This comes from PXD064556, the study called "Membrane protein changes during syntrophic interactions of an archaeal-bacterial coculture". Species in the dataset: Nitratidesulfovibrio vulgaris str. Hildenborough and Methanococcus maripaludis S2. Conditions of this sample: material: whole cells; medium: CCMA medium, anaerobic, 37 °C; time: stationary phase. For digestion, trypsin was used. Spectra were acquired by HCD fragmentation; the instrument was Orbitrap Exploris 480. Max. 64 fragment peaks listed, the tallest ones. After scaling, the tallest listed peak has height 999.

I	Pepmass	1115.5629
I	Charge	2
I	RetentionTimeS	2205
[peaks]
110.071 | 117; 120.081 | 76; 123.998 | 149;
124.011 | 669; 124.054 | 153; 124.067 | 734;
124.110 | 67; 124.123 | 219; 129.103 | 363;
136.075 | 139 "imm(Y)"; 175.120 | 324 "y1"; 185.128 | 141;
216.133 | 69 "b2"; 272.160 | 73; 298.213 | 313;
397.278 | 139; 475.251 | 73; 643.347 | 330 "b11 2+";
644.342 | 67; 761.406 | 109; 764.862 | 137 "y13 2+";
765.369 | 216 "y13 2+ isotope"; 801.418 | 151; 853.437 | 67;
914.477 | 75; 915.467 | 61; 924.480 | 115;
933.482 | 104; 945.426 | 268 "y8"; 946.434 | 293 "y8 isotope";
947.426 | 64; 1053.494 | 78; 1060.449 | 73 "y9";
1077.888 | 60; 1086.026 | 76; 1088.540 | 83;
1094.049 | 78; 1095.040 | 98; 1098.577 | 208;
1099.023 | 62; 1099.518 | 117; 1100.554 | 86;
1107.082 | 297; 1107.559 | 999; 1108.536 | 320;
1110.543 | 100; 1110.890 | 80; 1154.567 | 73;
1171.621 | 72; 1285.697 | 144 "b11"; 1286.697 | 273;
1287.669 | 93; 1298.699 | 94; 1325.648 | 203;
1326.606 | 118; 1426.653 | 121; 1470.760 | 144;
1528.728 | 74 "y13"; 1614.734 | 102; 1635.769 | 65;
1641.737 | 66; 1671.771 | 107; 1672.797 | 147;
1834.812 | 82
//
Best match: SKLMIEQALRDYANAYGMR
Conf.: 0.90
Could also be: none
Modified residues: none
Molecular formula: C96H156N28O29S2
Precursor mass error: +3.5 ppm
Intensity explained: 19%
Backbone bonds with an ion: 5 of 18
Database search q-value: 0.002
Measured neutral mass: 2229.111 Da
Probably mixed in: ALIVYGSTTGNTEYTAETIAR/2 at m/z 1116.07, with 185.13 [b2] | 298.21 [b3] | 397.28 [b4] | 924.48 [y8] | 1154.57 [y10] | 1671.77 [y16]